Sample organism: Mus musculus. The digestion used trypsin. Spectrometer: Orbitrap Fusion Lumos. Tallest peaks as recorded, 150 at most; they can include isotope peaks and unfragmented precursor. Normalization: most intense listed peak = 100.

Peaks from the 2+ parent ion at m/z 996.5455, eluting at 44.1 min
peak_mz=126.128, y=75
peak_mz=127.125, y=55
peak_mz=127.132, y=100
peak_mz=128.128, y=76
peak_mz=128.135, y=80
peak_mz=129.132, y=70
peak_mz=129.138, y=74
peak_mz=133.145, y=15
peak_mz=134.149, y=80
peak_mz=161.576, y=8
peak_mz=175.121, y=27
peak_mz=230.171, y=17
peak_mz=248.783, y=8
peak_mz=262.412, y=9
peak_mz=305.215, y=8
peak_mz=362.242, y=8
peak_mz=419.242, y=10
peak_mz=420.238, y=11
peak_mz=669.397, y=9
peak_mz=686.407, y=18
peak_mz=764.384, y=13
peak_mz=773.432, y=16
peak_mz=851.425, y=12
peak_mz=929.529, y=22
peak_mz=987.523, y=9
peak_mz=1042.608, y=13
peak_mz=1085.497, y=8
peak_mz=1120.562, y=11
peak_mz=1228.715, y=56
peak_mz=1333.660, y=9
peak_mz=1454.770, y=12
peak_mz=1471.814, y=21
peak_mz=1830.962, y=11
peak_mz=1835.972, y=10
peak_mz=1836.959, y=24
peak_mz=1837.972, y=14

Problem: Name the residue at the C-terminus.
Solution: Arginine (R).

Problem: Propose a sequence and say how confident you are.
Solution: [TMTpro]-TDQDSVIGVSPAVMIR (0.99)

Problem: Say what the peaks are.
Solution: 175.121 (y1); 419.242 (y3); 686.407 (y6); 773.432 (y7); 929.529 (y9); 1042.608 (y10); 1228.715 (y12); 1471.814 (y14); 764.384 (b4); 851.425 (b5); 1120.562 (b8); 1454.770 (y14-NH3); 987.523 (precursor-H2O(2+)); 305.215 (whole tag); 126.128 (reporter ion); 127.125 (reporter ion); 127.132 (reporter ion); 128.128 (reporter ion); 128.135 (reporter ion); 129.132 (reporter ion); 129.138 (reporter ion); 133.145 (reporter ion); 134.149 (reporter ion)

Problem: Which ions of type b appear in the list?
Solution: b4, b5 and b8.